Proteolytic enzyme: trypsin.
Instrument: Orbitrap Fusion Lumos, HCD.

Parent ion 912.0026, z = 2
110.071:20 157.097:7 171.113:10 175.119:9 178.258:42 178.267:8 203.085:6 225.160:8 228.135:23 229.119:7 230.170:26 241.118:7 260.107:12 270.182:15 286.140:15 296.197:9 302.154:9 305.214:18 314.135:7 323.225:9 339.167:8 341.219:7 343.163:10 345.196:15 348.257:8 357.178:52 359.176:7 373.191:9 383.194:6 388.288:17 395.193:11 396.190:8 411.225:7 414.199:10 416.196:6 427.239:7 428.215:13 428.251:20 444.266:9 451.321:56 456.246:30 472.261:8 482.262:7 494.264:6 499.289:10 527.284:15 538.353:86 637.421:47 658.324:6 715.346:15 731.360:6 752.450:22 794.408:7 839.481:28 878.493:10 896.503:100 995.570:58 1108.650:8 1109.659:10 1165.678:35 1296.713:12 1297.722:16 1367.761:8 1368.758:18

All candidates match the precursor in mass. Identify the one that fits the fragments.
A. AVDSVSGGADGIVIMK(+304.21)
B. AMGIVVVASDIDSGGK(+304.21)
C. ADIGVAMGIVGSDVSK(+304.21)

ADIGVAMGIVGSDVSK(+304.21), listed as C.

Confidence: firm
What each peak is:
157.097 → internal GV
171.113 → internal IG
203.085 → internal AM
228.135 → internal GVA
229.119 → internal DI
260.107 → internal AMG
270.182 → internal IGV
286.140 → internal DIG
302.154 → internal VAM
305.214 → tag ion
339.167 → b4-H2O
341.219 → internal IGVA
357.178 → b4
359.176 → internal GVAM
373.191 → internal AMGI
428.251 → a5
451.321 → y1
456.246 → b5
499.289 → a6
527.284 → b6
538.353 → y2
637.421 → y3
658.324 → b7
715.346 → b8
752.450 → y4
839.481 → y5
878.493 → y6-H2O
896.503 → y6
995.570 → y7
1108.650 → y8
1109.659 → y8 iso1
1165.678 → y9
1296.713 → y10
1297.722 → y10 iso1
1367.761 → y11